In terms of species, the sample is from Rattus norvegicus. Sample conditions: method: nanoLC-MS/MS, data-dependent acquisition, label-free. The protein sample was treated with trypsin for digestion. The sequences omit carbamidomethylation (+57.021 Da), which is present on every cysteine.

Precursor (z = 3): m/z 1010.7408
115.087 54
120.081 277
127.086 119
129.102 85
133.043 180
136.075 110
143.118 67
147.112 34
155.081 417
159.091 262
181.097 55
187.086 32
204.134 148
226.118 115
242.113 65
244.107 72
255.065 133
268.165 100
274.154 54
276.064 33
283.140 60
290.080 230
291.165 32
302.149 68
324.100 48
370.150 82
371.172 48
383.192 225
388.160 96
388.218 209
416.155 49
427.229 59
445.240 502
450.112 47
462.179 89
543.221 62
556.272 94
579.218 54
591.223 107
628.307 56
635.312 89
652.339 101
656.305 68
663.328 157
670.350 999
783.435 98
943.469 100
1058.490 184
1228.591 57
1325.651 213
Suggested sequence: GDGWYCECSPGFCEPGLDCLPQGPSGK - 99%
Molecular formula: C128H184N34O44S4; Monoisotopic mass: 3029.2089 Da; Precursor error: -2.7 ppm; Intensity explained: 91%; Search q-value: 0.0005; Protein match: Uromodulin (Umod, P27590); Protein's organism: Rattus norvegicus
Identified fragments:
115.087 54 ?
120.081 277 imm F
127.086 119 int(PG-CO)
129.102 85 y1-H2O
133.043 180 imm C(cam)
136.075 110 imm Y
143.118 67 ?
147.112 34 y1
155.081 417 int(PG)
159.091 262 imm W
181.097 55 ?
187.086 32 ?
204.134 148 y2
226.118 115 int(PQ)
242.113 65 int(SPG)
244.107 72 int(GW)
255.065 133 ?
268.165 100 int(PGL)
274.154 54 ?
276.064 33 int(DC)
283.140 60 int(PQG)
290.080 230 int(CE)
291.165 32 y3
302.149 68 int(PGF)
324.100 48 int(YC)
370.150 82 ?
371.172 48 int(CLP)
383.192 225 int(PGLD)
388.160 96 a4
388.218 209 y4
416.155 49 b4
427.229 59 y5-H2O
445.240 502 y5
450.112 47 int(CEC)
462.179 89 int(PGFC)
543.221 62 int(PGLDC)
556.272 94 y6-NH3
579.218 54 b5
591.223 107 int(PGFCE)
628.307 56 ?
635.312 89 ?
652.339 101 y7-H2O
656.305 68 int(PGLDCL)
663.328 157 y13(2+)
670.350 999 y7
783.435 98 y8
943.469 100 y9
1058.490 184 y10
1228.591 57 y12
1325.651 213 y13